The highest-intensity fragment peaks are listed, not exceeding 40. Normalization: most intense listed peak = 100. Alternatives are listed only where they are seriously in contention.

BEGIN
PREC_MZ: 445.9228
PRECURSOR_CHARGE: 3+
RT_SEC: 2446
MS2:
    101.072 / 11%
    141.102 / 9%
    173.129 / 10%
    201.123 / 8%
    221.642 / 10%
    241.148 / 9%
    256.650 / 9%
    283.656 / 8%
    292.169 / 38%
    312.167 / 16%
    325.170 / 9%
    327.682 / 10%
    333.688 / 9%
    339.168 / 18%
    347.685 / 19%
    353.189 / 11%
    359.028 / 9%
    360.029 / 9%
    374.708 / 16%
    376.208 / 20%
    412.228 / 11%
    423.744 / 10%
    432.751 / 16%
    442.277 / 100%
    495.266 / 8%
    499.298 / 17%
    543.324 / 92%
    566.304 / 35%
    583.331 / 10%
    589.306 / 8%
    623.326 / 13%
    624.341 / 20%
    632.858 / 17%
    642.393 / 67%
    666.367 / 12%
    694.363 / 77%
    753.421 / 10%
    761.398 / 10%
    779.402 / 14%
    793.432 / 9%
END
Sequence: APRSPGQVTPRGL (prob. 0.99)
Modifications: none
Theoretical neutral mass: 1334.7419 Da
Precursor mass error: +3.5 ppm
Explained intensity: 69%
Backbone bonds with an ion: 6 of 12
From protein: Uncharacterized protein LINC03040 (LINC03040, Q8N319)
Protein positions: 152-164
Stretches of unproven order: P2-S4, P5-G6, P10-L13
Peak assignments: 101.072 imm(Q); 141.102 a2; 173.129 VT-28 internal; 201.123 VT internal; 221.642 y4(2+); 283.656 b6(2+); 339.168 b7-17(2+); 347.685 b7(2+); 412.228 b4; 442.277 y4; 495.266 PRSPG internal; 543.324 y5; 566.304 b6; 623.326 PRSPGQ internal; 624.341 y12-17(2+); 632.858 y12(2+); 642.393 y6; 666.367 a7; 694.363 b7; 753.421 y7-17; 793.432 b8

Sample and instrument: The sample is from Homo sapiens. The sample: strain: JY; material: cells; extract: HLA class I bound peptides (immunoprecipitation); method: Q Exactive. Tandem mass spectra were obtained by HCD.